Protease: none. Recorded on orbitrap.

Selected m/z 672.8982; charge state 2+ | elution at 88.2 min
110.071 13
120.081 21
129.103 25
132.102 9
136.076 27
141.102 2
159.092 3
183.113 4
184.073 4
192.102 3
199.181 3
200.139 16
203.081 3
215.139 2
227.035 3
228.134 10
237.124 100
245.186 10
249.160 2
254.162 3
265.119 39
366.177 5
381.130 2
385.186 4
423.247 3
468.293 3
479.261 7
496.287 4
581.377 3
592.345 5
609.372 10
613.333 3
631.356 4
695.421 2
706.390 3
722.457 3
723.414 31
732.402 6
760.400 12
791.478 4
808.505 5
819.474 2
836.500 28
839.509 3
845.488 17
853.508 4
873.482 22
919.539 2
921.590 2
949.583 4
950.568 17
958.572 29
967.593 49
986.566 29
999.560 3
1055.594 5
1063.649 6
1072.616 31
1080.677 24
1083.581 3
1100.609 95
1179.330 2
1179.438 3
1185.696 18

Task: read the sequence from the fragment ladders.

Given a precursor m/z of 672.8982 and a charge of 2+, the neutral mass equals 1343.782 Da.

Here is the y series, read from the C-terminus and starting from water plus a proton (19.018):
y1 132.102: +113.084 = L/I
y2 245.186: +113.084 = L/I
y? 967.593: +722.407 = a gap (residues unknown)
y? 1080.677: +113.084 = L/I
What is left from the last y ion to MH+: 264.11 = perhaps T + Y (order unknown)

b series, reading in from the N-terminus, initial value a proton (1.007):
b2 265.119: +264.112 = perhaps T + Y (order unknown)
b? 631.356: +366.237 = a gap (residues unknown)
b? 760.400: +129.044 = E
b? 873.482: +113.082 = L/I
b? 986.566: +113.084 = L/I
b? 1100.609: +114.043 = N
Spacing between the final b ion and MH+ minus water: 226.17 = a mass that would fit L/I + L/I

From b 631.356, y 967.593 and the neutral mass: 253.15 = perhaps P + R (order unknown)

The steps fix {264.112}L{253.15}ELLNLL, where a mass stands for residues that they leave open. Each L may be isoleucine.

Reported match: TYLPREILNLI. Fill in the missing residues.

Gap 264.112 -> TY (264.111)
Gap 253.15 -> PR (253.154)
Its calculated mass is 1343.781 Da, and the precursor gives 1343.782.

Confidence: very strong, 99%
Fragment matches: 237.124 a2 | 1100.609 b9 | 967.593 y8 | 265.119 b2 | 723.414 internal PREILN | 1072.616 a9 | 958.572 a8 | 986.566 b8 | 136.076 Y immonium | 1080.677 y9 | 873.482 b7 | 845.488 a7 | 950.568 y8-NH3 | 200.139 internal LN-CO | 760.400 b6 | 228.134 internal LN | 245.186 y2 | 609.372 internal PREIL | 132.102 y1 | 1063.649 y9-NH3 | 732.402 a6 | 496.287 internal LPRE | 631.356 b5 | 949.583 y8-H2O | 853.508 y7-NH3 | 254.162 internal PR | 1083.581 b9-NH3